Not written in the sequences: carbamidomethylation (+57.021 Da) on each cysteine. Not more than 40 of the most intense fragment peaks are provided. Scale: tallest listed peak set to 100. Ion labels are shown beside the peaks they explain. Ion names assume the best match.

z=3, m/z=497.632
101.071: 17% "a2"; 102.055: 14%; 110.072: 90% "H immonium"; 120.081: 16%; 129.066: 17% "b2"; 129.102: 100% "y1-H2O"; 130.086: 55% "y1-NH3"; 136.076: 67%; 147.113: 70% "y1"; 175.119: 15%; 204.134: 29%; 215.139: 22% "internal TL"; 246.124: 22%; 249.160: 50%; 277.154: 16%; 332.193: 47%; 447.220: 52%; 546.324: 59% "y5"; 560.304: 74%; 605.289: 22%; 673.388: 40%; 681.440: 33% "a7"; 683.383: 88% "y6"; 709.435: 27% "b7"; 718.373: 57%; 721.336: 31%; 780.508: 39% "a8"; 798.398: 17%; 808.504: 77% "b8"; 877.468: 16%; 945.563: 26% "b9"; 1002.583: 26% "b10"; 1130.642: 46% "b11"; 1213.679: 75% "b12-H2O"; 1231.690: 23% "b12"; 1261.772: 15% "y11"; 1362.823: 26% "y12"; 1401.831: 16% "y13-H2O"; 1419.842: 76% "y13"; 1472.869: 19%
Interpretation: AGTLRPIVHGQTLK
Confidence in the match: 0.99
Intensity explained: 63% | Bonds covered: 10 of 13 | Neutral mass: 1489.874 Da | Termini: one end was not made by the enzyme | Residues the ladder does not order: L4-I7

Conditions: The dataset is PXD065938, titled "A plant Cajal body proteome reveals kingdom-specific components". Biological source: Nicotiana benthamiana. Experimental condition: material: leaf; extract: streptavidin-enriched biotinylated proteins; treatment: biotin labelling; method: Q Exactive HF, top7; pooled peak list. The digestion used trypsin. The software merged each recognised isotope cluster into one peak at charge 1.